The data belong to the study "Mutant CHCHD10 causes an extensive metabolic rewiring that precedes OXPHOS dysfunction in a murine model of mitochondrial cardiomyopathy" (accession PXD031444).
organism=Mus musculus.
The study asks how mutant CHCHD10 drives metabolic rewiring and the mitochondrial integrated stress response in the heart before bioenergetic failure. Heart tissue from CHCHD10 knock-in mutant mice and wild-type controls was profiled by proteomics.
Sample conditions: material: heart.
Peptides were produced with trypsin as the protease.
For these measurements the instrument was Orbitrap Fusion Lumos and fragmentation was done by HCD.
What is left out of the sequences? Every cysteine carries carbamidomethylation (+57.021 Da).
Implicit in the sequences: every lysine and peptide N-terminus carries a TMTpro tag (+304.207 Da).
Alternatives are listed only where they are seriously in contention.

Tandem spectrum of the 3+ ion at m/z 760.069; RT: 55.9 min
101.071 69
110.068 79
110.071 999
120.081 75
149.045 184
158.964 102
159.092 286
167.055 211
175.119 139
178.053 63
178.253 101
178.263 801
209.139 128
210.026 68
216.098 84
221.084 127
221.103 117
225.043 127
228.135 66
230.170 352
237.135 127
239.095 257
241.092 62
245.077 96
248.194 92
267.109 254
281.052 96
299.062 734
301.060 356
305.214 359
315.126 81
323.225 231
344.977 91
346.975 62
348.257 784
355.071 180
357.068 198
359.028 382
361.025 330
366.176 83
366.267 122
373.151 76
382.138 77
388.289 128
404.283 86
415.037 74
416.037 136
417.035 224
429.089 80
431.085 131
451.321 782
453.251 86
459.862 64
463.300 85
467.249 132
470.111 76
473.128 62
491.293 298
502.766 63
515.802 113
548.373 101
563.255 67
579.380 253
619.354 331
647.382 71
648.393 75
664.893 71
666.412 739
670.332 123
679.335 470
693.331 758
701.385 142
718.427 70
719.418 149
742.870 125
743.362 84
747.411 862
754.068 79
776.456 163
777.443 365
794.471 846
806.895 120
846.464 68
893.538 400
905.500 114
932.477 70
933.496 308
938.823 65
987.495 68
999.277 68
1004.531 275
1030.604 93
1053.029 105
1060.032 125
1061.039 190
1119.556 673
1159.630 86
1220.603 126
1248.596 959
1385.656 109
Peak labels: [(110.071, "Imm-H"), (1248.596, "b7"), (747.411, "b3"), (794.471, "y4"), (451.321, "y1"), (693.331, "b8 2+"), (666.412, "y3"), (1119.556, "b6"), (893.538, "y5"), (777.443, "y4-NH3"), (305.214, "intact tag"), (619.354, "b2"), (933.496, "b4"), (491.293, "b1"), (159.092, "Imm-W"), (1004.531, "b5"), (267.109, "internal-EH"), (579.380, "y2"), (776.456, "y4-H2O"), (719.418, "a3"), (209.139, "internal-HV-CO"), (237.135, "internal-HV"), (1220.603, "a7"), (742.870, "b9 2+"), (806.895, "b10 2+"), (905.500, "a4"), (515.802, "y6 2+"), (1385.656, "b8"), (245.077, "internal-DE"), (1030.604, "y6"), (1159.630, "y7"), (463.300, "a1"), (216.098, "internal-QS"), (366.176, "internal-EHV"), (754.068, "p-H2O 3+"), (382.138, "internal-DEH"), (373.151, "internal-WAD"), (648.393, "y3-H2O"), (101.071, "Imm-Q"), (987.495, "b5-NH3"), (228.135, "internal-VQ")]
Peptide call: WQQWADEHVQSQK
Confidence: firm
Other contenders: nothing close
Backbone bonds with an ion: 12 of 12
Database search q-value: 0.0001
From protein: Actin-binding Rho-activating protein (Abra, Q8BUZ1)
Residues: 243-255
Measured neutral mass: 2277.185 Da